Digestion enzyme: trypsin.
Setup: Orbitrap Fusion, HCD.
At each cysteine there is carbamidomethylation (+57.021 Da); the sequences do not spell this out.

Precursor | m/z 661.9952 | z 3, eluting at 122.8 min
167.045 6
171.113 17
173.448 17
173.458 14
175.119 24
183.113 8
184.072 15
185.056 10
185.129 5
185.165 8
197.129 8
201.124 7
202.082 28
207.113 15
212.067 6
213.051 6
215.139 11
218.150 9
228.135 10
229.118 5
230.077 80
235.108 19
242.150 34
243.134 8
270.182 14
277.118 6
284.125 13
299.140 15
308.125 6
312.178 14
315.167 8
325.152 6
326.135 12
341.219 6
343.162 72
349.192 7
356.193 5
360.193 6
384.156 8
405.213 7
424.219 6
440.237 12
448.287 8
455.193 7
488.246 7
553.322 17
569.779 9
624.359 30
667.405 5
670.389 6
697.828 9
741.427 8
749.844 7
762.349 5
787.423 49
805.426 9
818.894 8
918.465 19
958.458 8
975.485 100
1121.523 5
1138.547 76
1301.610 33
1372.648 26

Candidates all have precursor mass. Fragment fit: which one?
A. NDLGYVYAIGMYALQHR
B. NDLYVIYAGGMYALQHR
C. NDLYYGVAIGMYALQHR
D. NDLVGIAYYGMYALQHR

The answer is D. b and y ion matches: 11 for A, 11 for B, 11 for C and 15 for D.

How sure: 99%
Fragment assignments:
175.119,y1
312.178,y2
440.237,y3
553.322,y4
624.359,y5
787.423,y6
918.465,y7
975.485,y8
488.246,y8++
1138.547,y9
569.779,y9++
1301.610,y10
1372.648,y11
230.077,b2
343.162,b3
958.458,y8-NH3
1121.523,y9-NH3
212.067,b2-H2O
213.051,b2-NH3
325.152,b3-H2O
326.135,b3-NH3
424.219,b4-H2O
202.082,a2
315.167,a3
171.113,internal-GI
185.129,internal-IA
201.124,internal-DL-CO
207.113,internal-AY-CO
229.118,internal-DL
235.108,internal-AY
242.150,internal-LQ
270.182,internal-LVG
341.219,internal-VGIA
384.156,internal-YYG
405.213,internal-GIAY
455.193,internal-AYYG